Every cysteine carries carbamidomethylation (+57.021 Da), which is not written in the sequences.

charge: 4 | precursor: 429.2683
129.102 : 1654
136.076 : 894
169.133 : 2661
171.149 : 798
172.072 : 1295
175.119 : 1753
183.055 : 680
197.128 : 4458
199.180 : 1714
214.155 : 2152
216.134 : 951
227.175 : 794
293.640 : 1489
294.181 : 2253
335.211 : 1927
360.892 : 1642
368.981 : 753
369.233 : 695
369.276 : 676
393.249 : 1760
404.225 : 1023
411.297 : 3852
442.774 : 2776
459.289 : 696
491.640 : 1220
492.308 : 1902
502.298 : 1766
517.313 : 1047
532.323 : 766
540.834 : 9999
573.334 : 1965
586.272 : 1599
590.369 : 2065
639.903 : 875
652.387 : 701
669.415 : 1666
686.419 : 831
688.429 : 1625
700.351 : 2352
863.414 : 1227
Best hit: QLPPVVPVSKPGALRR
Estimated probability: 99%
Modifications: none
Chemical formula: C78H136N24O19
Explained intensity: 65%
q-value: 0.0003
Protein: Telethonin (TCAP, O15273)
Measured neutral mass: 1713.044 Da
Order taken from the database: Q1-L2, S9-K10, P11-R15
Marked peaks: 169.133 [internal PV-CO] | 175.119 [y1+] | 197.128 [internal PV] | 214.155 [a2+] | 216.134 [internal SK] | 294.181 [internal PPV] | 335.211 [y6++] | 360.892 [y10+++] | 368.981 [y14++++] | 369.233 [y14++++ iso1] | 393.249 [internal PPVV] | 442.774 [y8++] | 459.289 [y13+++] | 491.640 [y14+++] | 492.308 [y9++] | 517.313 [b5-H2O+] | 532.323 [y10-NH3++] | 540.834 [y10++] | 590.369 [y11++] | 639.903 [y12++] | 652.387 [y6-NH3+] | 669.415 [y6+] | 688.429 [y13++]

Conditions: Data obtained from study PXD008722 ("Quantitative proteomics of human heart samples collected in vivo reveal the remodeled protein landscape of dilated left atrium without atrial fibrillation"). organism=Homo sapiens. The sample: material: right atrium biopsy; clinical group: mitral valve regurgitation; fraction: 7. Protease used: trypsin. Spectra were recorded on Q Exactive using HCD fragmentation.